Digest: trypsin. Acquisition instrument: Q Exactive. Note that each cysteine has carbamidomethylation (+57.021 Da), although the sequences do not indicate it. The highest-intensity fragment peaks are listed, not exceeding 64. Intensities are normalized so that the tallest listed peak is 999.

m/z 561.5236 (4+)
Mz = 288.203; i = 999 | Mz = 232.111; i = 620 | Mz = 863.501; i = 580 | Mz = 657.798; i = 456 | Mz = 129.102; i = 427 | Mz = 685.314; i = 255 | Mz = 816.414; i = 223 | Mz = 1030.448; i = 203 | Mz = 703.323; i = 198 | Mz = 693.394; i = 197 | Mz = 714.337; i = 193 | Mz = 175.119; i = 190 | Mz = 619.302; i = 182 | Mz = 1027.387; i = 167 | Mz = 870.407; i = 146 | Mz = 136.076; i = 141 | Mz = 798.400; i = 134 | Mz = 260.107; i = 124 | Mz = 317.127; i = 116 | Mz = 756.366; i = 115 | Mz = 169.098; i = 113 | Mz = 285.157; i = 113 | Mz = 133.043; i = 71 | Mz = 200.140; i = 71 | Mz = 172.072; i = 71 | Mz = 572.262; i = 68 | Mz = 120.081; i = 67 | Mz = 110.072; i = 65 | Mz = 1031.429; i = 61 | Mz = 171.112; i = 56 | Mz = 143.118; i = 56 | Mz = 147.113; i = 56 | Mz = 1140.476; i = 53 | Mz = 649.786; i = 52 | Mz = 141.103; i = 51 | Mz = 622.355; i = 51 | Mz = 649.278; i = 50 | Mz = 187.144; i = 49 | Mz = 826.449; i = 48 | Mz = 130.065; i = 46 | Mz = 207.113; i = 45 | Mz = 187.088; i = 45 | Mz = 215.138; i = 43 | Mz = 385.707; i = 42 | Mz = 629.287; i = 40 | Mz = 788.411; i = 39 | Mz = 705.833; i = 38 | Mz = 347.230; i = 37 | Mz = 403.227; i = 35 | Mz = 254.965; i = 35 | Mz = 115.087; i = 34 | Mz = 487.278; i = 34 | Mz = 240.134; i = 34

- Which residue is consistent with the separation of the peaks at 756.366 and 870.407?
  That is a gap of 114.041, so it matches asparagine (N) (residue mass 114.043).

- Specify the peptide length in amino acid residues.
  Length: 20 residues.

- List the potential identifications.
  AKEDSATILGNLCNHSEDIR [99%]

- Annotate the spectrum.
  110.072 immonium H, 133.043 immonium C(cam), 143.118 int LG-CO, 171.112 int LG, 172.072 int GN, 175.119 y1, 187.144 int TI-CO, 200.140 b2, 215.138 int TI, 285.157 int LGN, 288.203 y2, 403.227 y3, 572.262 y9(2+), 619.302 y5, 629.287 y10(2+), 649.278 y11-NH3(2+), 649.786 y11-NH3(2+) M+1, 657.798 y11(2+), 685.314 b7-H2O, 703.323 b7, 705.833 y12-NH3(2+), 714.337 y12(2+), 756.366 y6, 788.411 a8, 798.400 b8-H2O, 816.414 b8, 870.407 y7, 1030.448 y8

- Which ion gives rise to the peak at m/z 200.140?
  mz=200.140; ion=b2; description=the first 2 residues (AK), charge 1+

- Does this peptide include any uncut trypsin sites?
  It contains 1, located after K2.